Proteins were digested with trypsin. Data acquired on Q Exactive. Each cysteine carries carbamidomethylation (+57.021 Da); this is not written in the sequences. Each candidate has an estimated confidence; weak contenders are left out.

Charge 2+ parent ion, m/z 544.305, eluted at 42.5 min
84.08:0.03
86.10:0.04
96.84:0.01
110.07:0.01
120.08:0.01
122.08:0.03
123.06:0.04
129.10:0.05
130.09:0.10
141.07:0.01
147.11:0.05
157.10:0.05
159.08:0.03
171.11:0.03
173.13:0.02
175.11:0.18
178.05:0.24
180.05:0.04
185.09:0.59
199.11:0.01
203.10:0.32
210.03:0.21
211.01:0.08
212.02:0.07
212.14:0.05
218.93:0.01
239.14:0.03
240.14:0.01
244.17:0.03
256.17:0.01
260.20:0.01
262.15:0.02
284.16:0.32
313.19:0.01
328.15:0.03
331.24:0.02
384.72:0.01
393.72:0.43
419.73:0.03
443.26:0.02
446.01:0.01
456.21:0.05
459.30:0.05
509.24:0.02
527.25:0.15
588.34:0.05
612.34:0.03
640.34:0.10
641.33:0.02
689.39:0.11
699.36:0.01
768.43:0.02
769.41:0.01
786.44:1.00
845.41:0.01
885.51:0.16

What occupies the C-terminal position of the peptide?
That is lysine (K).

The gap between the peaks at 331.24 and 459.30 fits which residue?
The difference is 128.06, which corresponds to glutamine (Q), residue mass 128.06.

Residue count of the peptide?
Residues: 10.

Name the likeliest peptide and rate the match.
TTVPTEQAIK (99%)

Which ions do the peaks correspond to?
m/z 786.44: y7
m/z 185.09: b2-18
m/z 393.72: y7^2
m/z 203.10: b2
m/z 284.16: b3-18
m/z 175.11: a2
m/z 885.51: y8
m/z 527.25: int(PTEQA)
m/z 689.39: y6
m/z 640.34: int(PTEQAI)
m/z 130.09: y1-17
m/z 147.11: y1
m/z 456.21: int(PTEQ)
m/z 129.10: y1-18
m/z 588.34: y5
m/z 459.30: y4
m/z 86.10: imm. L/I
m/z 84.08: imm. K-17
m/z 171.11: int(PT-28)
m/z 328.15: int(PTE)
m/z 768.43: y7-18
m/z 443.26: y8^2
m/z 331.24: y3
m/z 769.41: y7-17
m/z 199.11: int(PT)
m/z 260.20: y2
m/z 384.72: y7-18^2
m/z 313.19: int(QAI)

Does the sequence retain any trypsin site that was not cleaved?
No site was missed.

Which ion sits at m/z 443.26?
m/z 443.26 is labelled y8^2, which refers to the last 8 residues (VPTEQAIK), charge 2+.

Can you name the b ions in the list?
b2.